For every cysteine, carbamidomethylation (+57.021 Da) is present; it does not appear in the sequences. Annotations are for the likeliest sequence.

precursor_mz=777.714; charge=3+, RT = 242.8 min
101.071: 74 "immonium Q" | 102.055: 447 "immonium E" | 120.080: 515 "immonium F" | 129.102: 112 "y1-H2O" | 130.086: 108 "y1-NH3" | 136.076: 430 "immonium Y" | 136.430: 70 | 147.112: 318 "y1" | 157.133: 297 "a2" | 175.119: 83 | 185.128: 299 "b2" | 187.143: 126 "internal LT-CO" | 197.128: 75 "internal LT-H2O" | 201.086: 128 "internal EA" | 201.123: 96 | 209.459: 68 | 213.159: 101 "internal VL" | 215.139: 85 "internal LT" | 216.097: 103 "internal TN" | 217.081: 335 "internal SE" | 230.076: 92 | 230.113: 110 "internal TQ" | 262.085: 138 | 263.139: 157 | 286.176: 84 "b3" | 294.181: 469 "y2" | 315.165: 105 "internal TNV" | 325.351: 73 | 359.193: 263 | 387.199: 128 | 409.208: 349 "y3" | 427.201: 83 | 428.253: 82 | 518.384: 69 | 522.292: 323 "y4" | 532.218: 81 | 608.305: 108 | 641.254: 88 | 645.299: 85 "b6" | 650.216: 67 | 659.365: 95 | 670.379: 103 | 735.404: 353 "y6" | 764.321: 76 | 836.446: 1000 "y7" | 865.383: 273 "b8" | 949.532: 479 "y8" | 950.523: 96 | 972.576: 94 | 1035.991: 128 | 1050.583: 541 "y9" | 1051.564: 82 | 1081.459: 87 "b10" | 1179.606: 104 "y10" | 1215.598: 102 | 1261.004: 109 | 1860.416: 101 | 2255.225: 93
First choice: ALTQACGYSEAETLTNVLDFK (confidence 99%)
Matched intensity: 74%
Backbone bonds with an ion: 14 of 20
Source protein: Disco-interacting protein 2 homolog A (DIP2A, Q14689)
Location: 538-558
Species: Homo sapiens
Measured neutral mass: 2330.120 Da

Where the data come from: The specimen is from Homo sapiens. Digestion enzyme: trypsin. Frag. method: HCD.